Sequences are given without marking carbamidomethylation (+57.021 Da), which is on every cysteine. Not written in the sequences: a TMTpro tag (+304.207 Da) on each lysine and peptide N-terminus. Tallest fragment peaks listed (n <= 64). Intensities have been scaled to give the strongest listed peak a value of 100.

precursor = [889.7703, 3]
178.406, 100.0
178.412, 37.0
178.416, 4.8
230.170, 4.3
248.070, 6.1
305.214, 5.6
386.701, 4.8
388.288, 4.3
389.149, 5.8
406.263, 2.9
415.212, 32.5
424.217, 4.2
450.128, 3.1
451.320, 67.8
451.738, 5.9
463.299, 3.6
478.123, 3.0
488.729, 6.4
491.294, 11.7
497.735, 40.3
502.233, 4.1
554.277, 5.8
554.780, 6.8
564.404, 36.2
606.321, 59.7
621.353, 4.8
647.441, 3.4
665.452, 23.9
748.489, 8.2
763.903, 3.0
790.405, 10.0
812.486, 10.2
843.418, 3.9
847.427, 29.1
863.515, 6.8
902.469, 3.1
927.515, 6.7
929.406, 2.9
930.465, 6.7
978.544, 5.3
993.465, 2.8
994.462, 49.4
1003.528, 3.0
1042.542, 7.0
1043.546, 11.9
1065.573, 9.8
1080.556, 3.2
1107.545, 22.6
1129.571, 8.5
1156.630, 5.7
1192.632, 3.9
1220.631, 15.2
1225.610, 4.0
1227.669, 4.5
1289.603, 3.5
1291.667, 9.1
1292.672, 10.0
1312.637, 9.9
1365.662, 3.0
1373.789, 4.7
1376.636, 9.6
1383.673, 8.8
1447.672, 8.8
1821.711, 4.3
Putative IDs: {"WDPSGM[+15.9949]LLASCSDDM[+15.9949]TLK": "very strong"}
Modified residues: oxidation on M6 and oxidation on M15
Share of listed intensity explained: 63%
Bond coverage: 16 of 17
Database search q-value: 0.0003
Order not fixed by the main ion series: P3-S4
Peak annotations:
y1	451.320
y2	564.404
y3	665.452
y4	812.486
y5	927.515
y6	1042.542
y7	1129.571
y8	1289.603
y9	1376.636
y10	1447.672
b1	491.294
b2	606.321
b4	790.405
b5	847.427
b6	994.462
b7	1107.545
b8	1220.631
b9	1291.667
y3-H2O	647.441
y4-CH4SO	748.489
y5-CH4SO	863.515
y6-CH4SO	978.544
y7-CH4SO	1065.573
y8-CH4SO	1225.610
y9-CH4SO	1312.637
y10-CH4SO	1383.673
b6-CH4SO	930.465
b7-CH4SO	1043.546
b8-CH4SO	1156.630
b9-CH4SO	1227.669
a1	463.299
a8	1192.632
SC internal	248.070
PSGM[+15.9949] internal	389.149
SCSD internal	450.128
CSDD internal	478.123
PSGM[+15.9949]L internal	502.233
whole tag	305.214
b9 isotope	1292.672

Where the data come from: Sample from Homo sapiens. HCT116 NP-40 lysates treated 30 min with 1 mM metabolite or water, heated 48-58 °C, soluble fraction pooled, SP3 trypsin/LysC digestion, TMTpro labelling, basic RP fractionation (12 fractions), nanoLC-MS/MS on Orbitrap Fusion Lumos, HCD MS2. Recorded for this sample: strain: HCT116; material: cell lysate; extract: soluble fraction after 48-58 °C heat gradient; multiplexed treatments: water control, O-acetyl-ADP-ribose, ADP-ribose, nicotinamide, NAD, AMP (1 mM each). Enzymatic digestion was performed using trypsin. The instrument in this experiment was Orbitrap Fusion Lumos; ions were fragmented by HCD.